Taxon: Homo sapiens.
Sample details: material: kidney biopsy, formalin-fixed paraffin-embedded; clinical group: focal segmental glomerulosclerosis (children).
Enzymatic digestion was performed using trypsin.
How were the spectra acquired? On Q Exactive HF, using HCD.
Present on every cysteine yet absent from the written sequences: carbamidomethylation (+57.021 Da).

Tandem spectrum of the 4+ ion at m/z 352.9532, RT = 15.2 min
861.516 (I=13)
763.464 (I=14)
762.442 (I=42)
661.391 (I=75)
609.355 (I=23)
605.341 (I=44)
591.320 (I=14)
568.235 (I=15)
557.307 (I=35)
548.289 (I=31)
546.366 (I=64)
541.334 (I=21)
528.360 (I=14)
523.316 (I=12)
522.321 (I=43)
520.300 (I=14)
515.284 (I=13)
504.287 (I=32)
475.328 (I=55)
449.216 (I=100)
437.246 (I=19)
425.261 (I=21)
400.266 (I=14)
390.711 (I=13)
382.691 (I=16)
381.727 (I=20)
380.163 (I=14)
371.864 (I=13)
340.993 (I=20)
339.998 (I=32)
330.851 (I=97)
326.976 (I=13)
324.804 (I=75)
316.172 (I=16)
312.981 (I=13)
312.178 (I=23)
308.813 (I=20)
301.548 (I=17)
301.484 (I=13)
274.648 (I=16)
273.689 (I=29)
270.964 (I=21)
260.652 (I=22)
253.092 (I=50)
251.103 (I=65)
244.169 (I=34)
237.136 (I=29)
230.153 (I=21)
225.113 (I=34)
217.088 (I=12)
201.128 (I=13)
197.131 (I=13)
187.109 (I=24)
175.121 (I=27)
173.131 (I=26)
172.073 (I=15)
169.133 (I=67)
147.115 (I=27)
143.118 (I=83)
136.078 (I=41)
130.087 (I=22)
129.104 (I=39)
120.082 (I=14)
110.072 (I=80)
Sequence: VPVHDVTDASK[+14.0157]VK
Assignment confidence: probable, 85%
Mods: methylation on K11
Theoretical neutral mass: 1407.7722 Da
Precursor error: +8.2 ppm
Backbone bonds with an ion: 9 of 12
Organism: Homo sapiens
Precursor neutral mass: 1407.784 Da
Residues whose order the peaks leave open: H4-D5, S10-V12
Assigned peaks:
861.516 (I=13) y8
763.464 (I=14) none
762.442 (I=42) y7
661.391 (I=75) y6
609.355 (I=23) none
605.341 (I=44) none
591.320 (I=14) none
568.235 (I=15) none
557.307 (I=35) y10^2
548.289 (I=31) b5
546.366 (I=64) y5
541.334 (I=21) none
528.360 (I=14) y5-H2O
523.316 (I=12) none
522.321 (I=43) none
520.300 (I=14) none
515.284 (I=13) none
504.287 (I=32) none
475.328 (I=55) y4
449.216 (I=100) PVHD internal
437.246 (I=19) y12^3
425.261 (I=21) none
400.266 (I=14) none
390.711 (I=13) none
382.691 (I=16) none
381.727 (I=20) y7^2
380.163 (I=14) none
371.864 (I=13) y10^3
340.993 (I=20) none
339.998 (I=32) none
330.851 (I=97) none
326.976 (I=13) none
324.804 (I=75) none
316.172 (I=16) none
312.981 (I=13) none
312.178 (I=23) none
308.813 (I=20) none
301.548 (I=17) none
301.484 (I=13) none
274.648 (I=16) b5^2
273.689 (I=29) y5^2
270.964 (I=21) none
260.652 (I=22) none
253.092 (I=50) none
251.103 (I=65) none
244.169 (I=34) none
237.136 (I=29) none
230.153 (I=21) none
225.113 (I=34) none
217.088 (I=12) none
201.128 (I=13) none
197.131 (I=13) b2
187.109 (I=24) none
175.121 (I=27) none
173.131 (I=26) none
172.073 (I=15) none
169.133 (I=67) a2
147.115 (I=27) y1
143.118 (I=83) none
136.078 (I=41) none
130.087 (I=22) y1-NH3
129.104 (I=39) y1-H2O
120.082 (I=14) none
110.072 (I=80) immonium H